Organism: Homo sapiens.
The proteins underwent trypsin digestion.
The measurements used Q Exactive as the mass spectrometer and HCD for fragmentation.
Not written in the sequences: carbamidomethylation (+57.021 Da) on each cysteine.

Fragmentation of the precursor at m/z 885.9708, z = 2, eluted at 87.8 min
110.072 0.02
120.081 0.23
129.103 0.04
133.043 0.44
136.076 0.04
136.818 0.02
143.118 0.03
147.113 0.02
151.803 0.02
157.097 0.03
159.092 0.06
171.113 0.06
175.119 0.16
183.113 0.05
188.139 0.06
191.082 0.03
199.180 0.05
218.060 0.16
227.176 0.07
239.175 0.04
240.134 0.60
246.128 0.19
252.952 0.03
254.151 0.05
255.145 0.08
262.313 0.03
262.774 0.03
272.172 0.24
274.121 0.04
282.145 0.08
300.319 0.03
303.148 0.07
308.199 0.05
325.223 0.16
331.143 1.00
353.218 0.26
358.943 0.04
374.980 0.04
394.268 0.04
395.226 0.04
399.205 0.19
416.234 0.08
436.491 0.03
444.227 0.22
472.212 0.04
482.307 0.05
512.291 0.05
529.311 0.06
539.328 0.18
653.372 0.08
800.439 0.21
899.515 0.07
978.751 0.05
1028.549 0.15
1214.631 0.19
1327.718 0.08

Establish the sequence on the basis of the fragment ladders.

For precursor m/z 885.9708 and charge 2+: neutral mass 1769.927 Da.

y ions read from the C-terminal end; the starting point is water plus a proton (19.018):
y1 175.119: +156.101 = R
y2 272.172: +97.053 = P
y4 482.307: +210.135 = a gap that may be L/I + P (this step gives no order)
y5 539.328: +57.021 = G
y6 653.372: +114.044 = N
y7 800.439: +147.067 = F
y8 899.515: +99.076 = V
y9 1028.549: +129.034 = E
y10 1214.631: +186.082 = W
y11 1327.718: +113.087 = L/I
The whole peptide (MH+) lies 443.22 above the last y ion, matching a gap that this step does not resolve

Here is the b series, read from the N-terminus and starting from a proton (1.007):
b2 171.113: +170.106 = a gap that may be A + V, or G + L/I (this step gives no order)
b3 331.143: +160.030 = C(+57.02)
b4 444.227: +113.084 = L/I

Partial sequence: <170.106>CLLWEVFNG<210.135>PR. I and L are not distinguished.

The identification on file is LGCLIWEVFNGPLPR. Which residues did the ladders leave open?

Gap 170.106 -> LG (170.106)
Gap 210.135 -> PL (210.137)
Peptide mass: 1769.929 Da (calculated).

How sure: confident, 99%
Peak identities: [(120.081, "Imm-F"), (133.043, "Imm-C(cam)"), (143.118, "a_2"), (159.092, "Imm-W"), (171.113, "b_2"), (175.119, "y_1"), (199.180, "internal LI-CO"), (218.060, "internal GC"), (227.176, "internal LI"), (246.128, "internal CL-CO"), (255.145, "y_2-NH3"), (272.172, "y_2"), (274.121, "internal CL"), (303.148, "a_3"), (308.199, "internal PLP"), (331.143, "b_3"), (416.234, "a_4"), (444.227, "b_4"), (482.307, "y_4"), (539.328, "y_5"), (653.372, "y_6"), (800.439, "y_7"), (899.515, "y_8"), (1028.549, "y_9"), (1214.631, "y_10"), (1327.718, "y_11")]